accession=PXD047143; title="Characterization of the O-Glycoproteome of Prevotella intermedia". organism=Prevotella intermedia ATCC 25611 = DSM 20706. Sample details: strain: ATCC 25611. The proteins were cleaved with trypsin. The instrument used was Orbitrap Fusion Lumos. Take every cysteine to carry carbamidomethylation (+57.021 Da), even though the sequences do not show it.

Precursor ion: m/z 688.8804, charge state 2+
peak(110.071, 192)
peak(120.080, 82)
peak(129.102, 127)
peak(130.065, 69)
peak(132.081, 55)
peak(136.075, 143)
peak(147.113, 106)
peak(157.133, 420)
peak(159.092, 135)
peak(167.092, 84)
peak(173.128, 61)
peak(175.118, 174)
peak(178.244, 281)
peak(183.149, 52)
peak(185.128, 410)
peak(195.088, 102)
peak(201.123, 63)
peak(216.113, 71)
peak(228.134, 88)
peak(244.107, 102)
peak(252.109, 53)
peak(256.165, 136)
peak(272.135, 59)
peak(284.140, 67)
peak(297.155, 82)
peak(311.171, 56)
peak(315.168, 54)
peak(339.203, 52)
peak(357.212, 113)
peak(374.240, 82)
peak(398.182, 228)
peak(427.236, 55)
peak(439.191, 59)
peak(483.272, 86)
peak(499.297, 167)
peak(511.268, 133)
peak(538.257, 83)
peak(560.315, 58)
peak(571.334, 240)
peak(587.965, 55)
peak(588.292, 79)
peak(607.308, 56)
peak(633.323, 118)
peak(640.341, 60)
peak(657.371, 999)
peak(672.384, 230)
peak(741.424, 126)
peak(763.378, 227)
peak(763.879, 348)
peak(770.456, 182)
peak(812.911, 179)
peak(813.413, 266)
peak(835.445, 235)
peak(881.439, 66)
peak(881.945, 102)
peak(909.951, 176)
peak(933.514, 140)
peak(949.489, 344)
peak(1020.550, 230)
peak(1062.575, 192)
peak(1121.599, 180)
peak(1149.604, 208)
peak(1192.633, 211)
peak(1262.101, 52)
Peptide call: ALATSYIPWNIK
Match confidence: confident
Mods: none; Molecular formula: C66H101N15O17; Explained intensity: 43%; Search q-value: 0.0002; Precursor neutral mass: 1375.746 Da; Order not shown by the fragments: A1-L2, N10-I11
Peak identities: 657.371 y(5); 157.133 a(2); 185.128 b(2); 1020.550 y(8); 398.182 internal PWN; 1192.633 y(10); 770.456 y(6); 1121.599 y(9); 136.075 immonium Y; 933.514 y(7); 256.165 b(3); 159.092 immonium W; 511.268 internal IPWN; 129.102 y(1)-H2O; 357.212 b(4); 147.113 y(1); 374.240 y(3); 640.341 y(5)-NH3; 560.315 y(4); 607.308 b(6); 339.203 b(4)-H2O